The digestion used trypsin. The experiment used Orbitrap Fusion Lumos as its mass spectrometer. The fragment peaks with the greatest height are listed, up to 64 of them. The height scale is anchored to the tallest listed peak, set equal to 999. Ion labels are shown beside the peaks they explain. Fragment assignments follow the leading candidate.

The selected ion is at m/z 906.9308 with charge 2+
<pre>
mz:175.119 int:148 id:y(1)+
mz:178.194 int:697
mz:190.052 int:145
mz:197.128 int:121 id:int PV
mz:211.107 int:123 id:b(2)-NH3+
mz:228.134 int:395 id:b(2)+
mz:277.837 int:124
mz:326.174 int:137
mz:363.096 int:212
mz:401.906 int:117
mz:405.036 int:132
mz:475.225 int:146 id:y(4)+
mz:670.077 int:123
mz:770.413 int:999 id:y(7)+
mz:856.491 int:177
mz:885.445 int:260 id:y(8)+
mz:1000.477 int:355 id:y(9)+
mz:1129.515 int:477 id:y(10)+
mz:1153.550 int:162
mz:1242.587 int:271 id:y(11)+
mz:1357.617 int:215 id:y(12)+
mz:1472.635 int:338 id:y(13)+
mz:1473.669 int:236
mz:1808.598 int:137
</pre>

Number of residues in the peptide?
Length: 16 residues.

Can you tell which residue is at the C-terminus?
R = arginine.

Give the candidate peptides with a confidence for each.
INIDDLEDDPVVNGER
Est. probability: 0.99

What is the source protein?
Ribosome quality control complex subunit TCF25 (TCF25, Q9BQ70), residues 65 to 80.

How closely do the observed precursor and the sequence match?
The expected m/z is 906.9341, making the error -3.7 ppm.

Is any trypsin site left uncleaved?
Missed sites: 0.